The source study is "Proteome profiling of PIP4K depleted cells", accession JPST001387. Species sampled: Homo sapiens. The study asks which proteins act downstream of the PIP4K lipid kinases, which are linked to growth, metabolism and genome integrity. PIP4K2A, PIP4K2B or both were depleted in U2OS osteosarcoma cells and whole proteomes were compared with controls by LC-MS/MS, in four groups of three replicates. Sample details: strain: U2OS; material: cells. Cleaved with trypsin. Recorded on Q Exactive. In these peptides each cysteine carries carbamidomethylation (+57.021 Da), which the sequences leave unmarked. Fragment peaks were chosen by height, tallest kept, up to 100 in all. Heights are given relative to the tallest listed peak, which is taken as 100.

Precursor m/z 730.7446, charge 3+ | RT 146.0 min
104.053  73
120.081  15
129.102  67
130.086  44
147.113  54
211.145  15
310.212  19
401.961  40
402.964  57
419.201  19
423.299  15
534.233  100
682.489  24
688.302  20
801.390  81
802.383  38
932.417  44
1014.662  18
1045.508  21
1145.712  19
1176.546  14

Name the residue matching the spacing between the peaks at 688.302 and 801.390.
Gap of 113.088 observed, consistent with residue mass 113.084 for leucine or isoleucine (L/I).

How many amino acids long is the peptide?
Number of residues: 19.

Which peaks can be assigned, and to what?
y1 = 147.113; y6 = 682.489; y9 = 1014.662; y10 = 1145.712; b3 = 419.201; b4 = 534.233; b6 = 688.302; b7 = 801.390; b8 = 932.417; b9 = 1045.508; b10 = 1176.546; y1-H2O = 129.102; y1-NH3 = 130.086; int PL = 211.145; int PLV = 310.212; imm. M = 104.053; imm. F = 120.081

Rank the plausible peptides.
RFDDPGLMLMGFKPLVLLK
Confidence in the match: 99%

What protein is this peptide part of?
X-ray repair cross-complementing protein 6 (XRCC6, P12956), residues 339 to 357.

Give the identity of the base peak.
At m/z 534.233 the ion is b4, which denotes the first 4 residues (RFDD), charge 1+.